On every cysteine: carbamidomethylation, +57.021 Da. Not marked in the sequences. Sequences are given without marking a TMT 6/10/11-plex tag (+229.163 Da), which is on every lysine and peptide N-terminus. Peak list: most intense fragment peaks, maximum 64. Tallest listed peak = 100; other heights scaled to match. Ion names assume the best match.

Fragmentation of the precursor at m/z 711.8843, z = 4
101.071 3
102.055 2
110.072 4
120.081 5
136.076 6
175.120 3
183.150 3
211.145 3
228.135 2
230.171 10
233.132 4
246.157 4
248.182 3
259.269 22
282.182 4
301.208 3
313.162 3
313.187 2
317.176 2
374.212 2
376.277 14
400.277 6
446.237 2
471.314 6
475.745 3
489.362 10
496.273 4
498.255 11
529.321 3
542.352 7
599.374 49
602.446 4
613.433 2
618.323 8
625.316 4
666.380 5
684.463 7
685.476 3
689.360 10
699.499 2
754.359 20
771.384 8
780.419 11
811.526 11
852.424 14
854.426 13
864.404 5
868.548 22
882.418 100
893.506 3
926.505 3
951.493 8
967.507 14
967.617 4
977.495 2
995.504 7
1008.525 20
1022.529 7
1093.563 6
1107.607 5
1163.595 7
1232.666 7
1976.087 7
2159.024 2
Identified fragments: immonium Q (101.071), immonium E (102.055), immonium Y (136.076), y1 (175.120), tag ion (230.171), y2 (246.157), internal PLA (282.182), b1 (301.208), internal AAGI (313.187), b2 (400.277), y4 (446.237), b3 (471.314), b4 (542.352), b5 (599.374), y6 (618.323), y7 (689.360), b7 (811.526), y8 (852.424), b8 (868.548), y9 (951.493), b9 (967.617), y10 (1022.529), y12 (1232.666), b19-NH3 (1976.087)
ID: AVAAGIVGVQVDGMDPLAVYAATAEAR
Confidence: 99%
Formula: C122[13C]4H207N32[15N]O39S | Monoisotopic mass: 2843.5054 Da | Mass error: +0.9 ppm | Backbone bonds with an ion: 17 of 26 | Organism: Bacillus subtilis | Precursor neutral mass: 2843.508 Da | Order not fixed by the main ion series: I6-V7, Q10-D15, P16-L17, A22-T23, A24-E25

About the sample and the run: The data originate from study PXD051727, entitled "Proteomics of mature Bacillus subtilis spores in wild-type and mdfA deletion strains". The material is from Bacillus subtilis PY79. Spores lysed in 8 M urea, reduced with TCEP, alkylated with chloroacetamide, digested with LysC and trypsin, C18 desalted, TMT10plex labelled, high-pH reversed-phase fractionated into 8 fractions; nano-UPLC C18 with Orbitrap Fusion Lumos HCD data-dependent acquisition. The sample: strain: PY79; material: mature spores; extract: high pH reversed-phase peptide fraction; fraction: 5. The proteins underwent trypsin digestion.